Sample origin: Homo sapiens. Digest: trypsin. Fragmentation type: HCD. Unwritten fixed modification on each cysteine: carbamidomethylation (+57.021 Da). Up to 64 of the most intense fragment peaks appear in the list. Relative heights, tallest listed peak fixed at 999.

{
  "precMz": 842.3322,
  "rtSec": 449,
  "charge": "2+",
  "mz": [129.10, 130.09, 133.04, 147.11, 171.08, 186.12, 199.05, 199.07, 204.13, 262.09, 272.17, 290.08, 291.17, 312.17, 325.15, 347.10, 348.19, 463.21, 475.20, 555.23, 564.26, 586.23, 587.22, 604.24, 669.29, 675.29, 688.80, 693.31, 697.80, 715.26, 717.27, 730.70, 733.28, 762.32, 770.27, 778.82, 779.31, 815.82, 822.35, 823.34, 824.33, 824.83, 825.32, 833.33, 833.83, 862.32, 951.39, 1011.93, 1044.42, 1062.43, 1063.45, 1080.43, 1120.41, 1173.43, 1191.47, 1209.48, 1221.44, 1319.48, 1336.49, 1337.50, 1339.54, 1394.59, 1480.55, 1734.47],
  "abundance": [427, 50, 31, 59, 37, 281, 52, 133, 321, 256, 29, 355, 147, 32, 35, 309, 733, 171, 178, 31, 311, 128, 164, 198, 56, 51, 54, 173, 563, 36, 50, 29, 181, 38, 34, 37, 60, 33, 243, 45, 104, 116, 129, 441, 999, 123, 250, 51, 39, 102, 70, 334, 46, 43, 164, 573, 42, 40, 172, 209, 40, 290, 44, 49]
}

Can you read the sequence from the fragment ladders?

The precursor at m/z 842.3322, charge 2+, has a neutral mass of 1682.650 Da.

y ladder, read from the C-terminal end, beginning with water plus a proton (19.018):
y1 147.11: +128.09 = K
y2 204.13: +57.02 = G
y3 291.17: +87.04 = S
y4 348.19: +57.02 = G
y5 463.21: +115.02 = D
y6 564.26: +101.05 = T
y7 693.31: +129.05 = E
y8 822.35: +129.04 = E
y9 951.39: +129.04 = E
y10 1080.43: +129.04 = E
y11 1209.48: +129.05 = E
y13 1394.59: +185.11 = a mass that would fit G + K
From the final y ion to the whole peptide (MH+): 289.07 = a mass that would fit C(+57.02) + E

Beginning at a proton (1.007), read the b ions from the N-terminus:
b2 290.08: +289.07 = a mass that would fit C(+57.02) + E
b3 347.10: +57.02 = G
b4 475.20: +128.10 = K
b5 604.24: +129.04 = E
b6 733.28: +129.04 = E
b7 862.32: +129.04 = E
b9 1120.41: +258.09 = a mass that would fit E + E
b10 1221.44: +101.03 = T

The steps fix [289.07 Da]GKEEEEETDGSGK, where a mass stands for residues that they leave open.

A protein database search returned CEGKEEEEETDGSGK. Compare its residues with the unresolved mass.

C(cam)E weighs 289.073, for the gap of 289.07.
Whole peptide: calculated 1682.658 Da, measured 1682.650.

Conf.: probable
Fragment assignments:
  129.10 y1-H2O
  130.09 y1-NH3
  133.04 a1
  147.11 y1
  186.12 y2-H2O
  204.13 y2
  262.09 a2
  290.08 b2
  291.17 y3
  347.10 b3
  348.19 y4
  463.21 y5
  475.20 b4
  564.26 y6
  586.23 b5-H2O
  587.22 b5-NH3
  604.24 b5
  669.29 y12 2+
  675.29 y7-H2O
  688.80 y13-H2O 2+
  693.31 y7
  697.80 y13 2+
  733.28 b6
  762.32 y14 2+
  822.35 y8
  833.33 parent-H2O 2+
  833.83 parent-NH3 2+
  862.32 b7
  951.39 y9
  1062.43 y10-H2O
  1080.43 y10
  1120.41 b9
  1191.47 y11-H2O
  1209.48 y11
  1221.44 b10
  1319.48 b11-NH3
  1336.49 b11
  1337.50 b11 isotope
  1394.59 y13
  1480.55 b13